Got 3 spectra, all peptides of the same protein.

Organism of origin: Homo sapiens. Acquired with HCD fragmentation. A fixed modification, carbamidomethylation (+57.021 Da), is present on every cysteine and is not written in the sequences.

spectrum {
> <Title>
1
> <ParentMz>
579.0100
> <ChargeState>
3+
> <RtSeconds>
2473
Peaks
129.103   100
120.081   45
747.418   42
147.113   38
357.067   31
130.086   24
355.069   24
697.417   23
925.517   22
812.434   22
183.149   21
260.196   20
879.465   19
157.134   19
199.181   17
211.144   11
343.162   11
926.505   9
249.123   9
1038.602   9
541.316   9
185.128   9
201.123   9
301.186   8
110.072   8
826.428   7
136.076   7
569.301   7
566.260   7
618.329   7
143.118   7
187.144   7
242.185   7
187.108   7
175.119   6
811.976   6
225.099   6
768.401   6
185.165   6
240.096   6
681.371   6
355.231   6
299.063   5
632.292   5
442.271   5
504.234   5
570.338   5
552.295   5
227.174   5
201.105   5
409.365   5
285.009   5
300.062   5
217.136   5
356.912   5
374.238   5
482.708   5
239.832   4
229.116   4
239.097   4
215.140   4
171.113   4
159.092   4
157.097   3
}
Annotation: y1 at 147.113, y2 at 260.196, y5 at 569.301, y7 at 812.434, y8 at 925.517, y13(2+) at 747.418, b2 at 242.185, b6 at 697.417, b9 at 1038.602, y1-18 at 129.103, y1-17 at 130.086, internal LDN at 343.162, H immonium at 110.072
Proposed peptide: LKLDNILLDKDGHIK - 99%

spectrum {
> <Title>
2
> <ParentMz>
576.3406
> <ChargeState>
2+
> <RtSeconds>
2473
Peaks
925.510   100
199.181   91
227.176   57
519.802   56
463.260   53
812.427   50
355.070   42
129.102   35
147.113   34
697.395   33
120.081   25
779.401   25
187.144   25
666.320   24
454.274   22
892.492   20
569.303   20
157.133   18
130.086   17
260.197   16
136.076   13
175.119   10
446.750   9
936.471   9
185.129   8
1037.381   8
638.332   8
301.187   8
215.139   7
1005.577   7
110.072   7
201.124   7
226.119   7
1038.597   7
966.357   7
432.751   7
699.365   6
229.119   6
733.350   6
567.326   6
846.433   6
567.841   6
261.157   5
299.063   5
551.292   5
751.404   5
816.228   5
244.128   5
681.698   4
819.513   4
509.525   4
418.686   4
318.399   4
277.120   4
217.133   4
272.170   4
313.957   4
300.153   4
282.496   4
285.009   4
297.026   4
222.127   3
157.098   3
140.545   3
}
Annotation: y1 at 147.113, y2 at 260.197, y4 at 454.274, y5 at 569.303, y6 at 697.395, y7 at 812.427, y8 at 925.510, y8(2+) at 463.260, y9 at 1038.597, y9(2+) at 519.802, b2 at 227.176, b8 at 892.492, b8(2+) at 446.750, b9 at 1005.577, y1-18 at 129.102, y1-17 at 130.086, y5-18 at 551.292, a2 at 199.181, internal LD-28 at 201.124, internal LD at 229.119, internal DK at 244.128, H immonium at 110.072
Proposed peptide: ILLDKDGHIK - 99%

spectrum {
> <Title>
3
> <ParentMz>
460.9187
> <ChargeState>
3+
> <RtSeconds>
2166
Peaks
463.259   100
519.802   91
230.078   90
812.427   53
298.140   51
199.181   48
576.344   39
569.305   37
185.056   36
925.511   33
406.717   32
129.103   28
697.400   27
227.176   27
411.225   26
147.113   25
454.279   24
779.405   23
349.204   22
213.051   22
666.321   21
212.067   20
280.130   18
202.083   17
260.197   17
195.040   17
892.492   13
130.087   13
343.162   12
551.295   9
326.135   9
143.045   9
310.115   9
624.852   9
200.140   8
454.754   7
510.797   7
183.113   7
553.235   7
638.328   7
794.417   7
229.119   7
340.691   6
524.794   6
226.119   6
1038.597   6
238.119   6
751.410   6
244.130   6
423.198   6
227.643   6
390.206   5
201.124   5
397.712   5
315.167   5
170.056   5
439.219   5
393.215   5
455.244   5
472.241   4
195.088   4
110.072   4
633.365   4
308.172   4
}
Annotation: y1 at 147.113, y2 at 260.197, y4 at 454.279, y4(2+) at 227.643, y5 at 569.305, y6 at 697.400, y6(2+) at 349.204, y7 at 812.427, y7(2+) at 406.717, y8 at 925.511, y8(2+) at 463.259, y9 at 1038.597, y9(2+) at 519.802, y10(2+) at 576.344, y11(2+) at 633.365, b2 at 230.078, b3 at 343.162, y1-18 at 129.103, y1-17 at 130.087, y5-18 at 551.295, y6-17(2+) at 340.691, y7-18 at 794.417, y7-18(2+) at 397.712, y9-18(2+) at 510.797, y11-17(2+) at 624.852, b2-18 at 212.067, b2-17 at 213.051, b3-17 at 326.135, b4-17 at 439.219, a2 at 202.083, a3 at 315.167, parent-17(3+) at 455.244, internal GH at 195.088, internal IL-28 at 199.181, internal LD-28 at 201.124, internal IL at 227.176, internal LD at 229.119, internal DK at 244.130, internal GHI at 308.172, internal DGH at 310.115, internal DGHI at 423.198, internal LDKD at 472.241, H immonium at 110.072
Proposed peptide: DNILLDKDGHIK - 99%

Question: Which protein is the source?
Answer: Protein kinase C theta type (PRKCQ, Q04759).

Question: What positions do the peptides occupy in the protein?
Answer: LKLDNILLDKDGHIK (505-519), DNILLDKDGHIK (508-519), ILLDKDGHIK (510-519).

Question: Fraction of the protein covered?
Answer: 15 of 706 amino acid residues (2%).